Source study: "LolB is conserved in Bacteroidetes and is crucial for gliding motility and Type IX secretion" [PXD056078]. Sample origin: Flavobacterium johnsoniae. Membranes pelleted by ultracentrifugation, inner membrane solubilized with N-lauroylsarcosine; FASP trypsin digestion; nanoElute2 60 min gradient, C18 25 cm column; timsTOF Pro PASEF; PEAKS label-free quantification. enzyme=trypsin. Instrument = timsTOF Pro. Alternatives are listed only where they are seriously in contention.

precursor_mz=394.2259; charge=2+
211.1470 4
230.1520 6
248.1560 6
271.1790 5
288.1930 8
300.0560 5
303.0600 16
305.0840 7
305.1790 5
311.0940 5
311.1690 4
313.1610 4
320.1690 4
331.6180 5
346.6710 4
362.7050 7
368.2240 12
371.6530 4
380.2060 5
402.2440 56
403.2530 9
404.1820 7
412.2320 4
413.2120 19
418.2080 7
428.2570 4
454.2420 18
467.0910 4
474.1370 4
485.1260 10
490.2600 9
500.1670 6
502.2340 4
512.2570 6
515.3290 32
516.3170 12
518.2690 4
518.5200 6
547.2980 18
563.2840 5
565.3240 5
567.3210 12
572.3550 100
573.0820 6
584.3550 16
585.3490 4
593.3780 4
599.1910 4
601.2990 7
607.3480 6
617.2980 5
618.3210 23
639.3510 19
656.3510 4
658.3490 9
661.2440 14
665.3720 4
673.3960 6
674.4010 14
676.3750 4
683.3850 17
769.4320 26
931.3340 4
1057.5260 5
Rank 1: NTGINIR
Reliability: 0.50
Other contenders: NTGLNLR, 0.45
Observed mass: 786.437 Da
Fragment annotation, taking the likeliest candidate:
y5: 572.3550
y3: 402.2440
y4: 515.3290
y6: 673.3960
y2-NH3: 271.1790